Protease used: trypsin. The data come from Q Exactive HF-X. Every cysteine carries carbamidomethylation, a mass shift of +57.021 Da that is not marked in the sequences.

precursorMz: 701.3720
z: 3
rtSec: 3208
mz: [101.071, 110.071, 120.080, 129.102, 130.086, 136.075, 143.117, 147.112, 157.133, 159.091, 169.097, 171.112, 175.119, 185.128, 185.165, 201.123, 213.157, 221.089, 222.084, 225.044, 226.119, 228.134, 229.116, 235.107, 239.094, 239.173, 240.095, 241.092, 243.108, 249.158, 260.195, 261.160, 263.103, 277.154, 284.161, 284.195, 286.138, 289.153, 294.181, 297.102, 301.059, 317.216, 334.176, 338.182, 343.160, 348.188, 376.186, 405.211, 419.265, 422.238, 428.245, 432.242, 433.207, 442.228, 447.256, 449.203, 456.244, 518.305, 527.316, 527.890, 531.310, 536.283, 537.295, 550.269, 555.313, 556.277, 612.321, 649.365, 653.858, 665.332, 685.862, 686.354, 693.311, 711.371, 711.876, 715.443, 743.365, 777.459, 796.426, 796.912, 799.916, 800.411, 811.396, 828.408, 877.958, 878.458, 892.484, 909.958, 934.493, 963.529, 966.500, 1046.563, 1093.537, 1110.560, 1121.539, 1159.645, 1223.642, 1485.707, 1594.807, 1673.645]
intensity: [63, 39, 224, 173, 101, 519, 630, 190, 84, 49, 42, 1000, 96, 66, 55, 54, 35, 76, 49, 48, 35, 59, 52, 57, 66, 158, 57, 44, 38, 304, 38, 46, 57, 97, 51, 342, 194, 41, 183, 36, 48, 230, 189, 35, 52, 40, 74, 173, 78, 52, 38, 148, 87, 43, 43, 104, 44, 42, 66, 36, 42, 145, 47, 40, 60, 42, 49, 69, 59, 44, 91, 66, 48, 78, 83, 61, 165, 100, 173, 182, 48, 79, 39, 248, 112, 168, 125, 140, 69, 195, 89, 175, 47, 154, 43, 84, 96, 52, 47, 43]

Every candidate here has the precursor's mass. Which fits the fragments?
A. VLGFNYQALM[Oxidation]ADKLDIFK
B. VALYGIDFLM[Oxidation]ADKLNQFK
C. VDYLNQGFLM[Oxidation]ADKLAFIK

B = VALYGIDFLM[Oxidation]ADKLNQFK. How many b and y ions does each candidate match? 3 for A, 19 for B and 2 for C.

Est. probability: 0.99
Fragment annotation: b2+ (171.112); a2+ (143.117); imm. Y (136.075); b3+ (284.195); imm. F (120.080); y8+ (963.529); int GID (286.138); y1+ (147.112); int LYG (334.176); y2+ (294.181); y9-CH4SO+ (1046.563); y3-NH3+ (405.211); y1-H2O+ (129.102); y15-CH4SO++ isotope (878.458); y12++ (743.365); y9+ (1110.560); y4+ (536.283); y15++ (909.958); y7+ (892.484); y15-CH4SO++ (877.958); int YGID (449.203); y1-NH3+ (130.086); y6+ (777.459); y2-NH3+ (277.154); y10+ (1223.642); y11++ (685.862); y16++ (966.500); int GIDF (433.207); y10-CH4SO+ (1159.645); int AL-CO (157.133); y12-CH4SO++ isotope (711.876); y13++ isotope (800.411); a4+ (419.265); y12-CH4SO++ (711.371); int IDF (376.186); y5+ (649.365); y16-CH4SO++ (934.493); int AL (185.128); imm. Q (101.071); y11-CH4SO++ (653.858); int LN (228.134); int DF (263.103); int DF-CO (235.107); int ID-CO (201.123); y3+ (422.238); int ID (229.116); y10++ (612.321); y13++ (799.916); y9-NH3+ (1093.537); int FL (261.160); b4+ (447.256); int ALY (348.188); int NQ (243.108)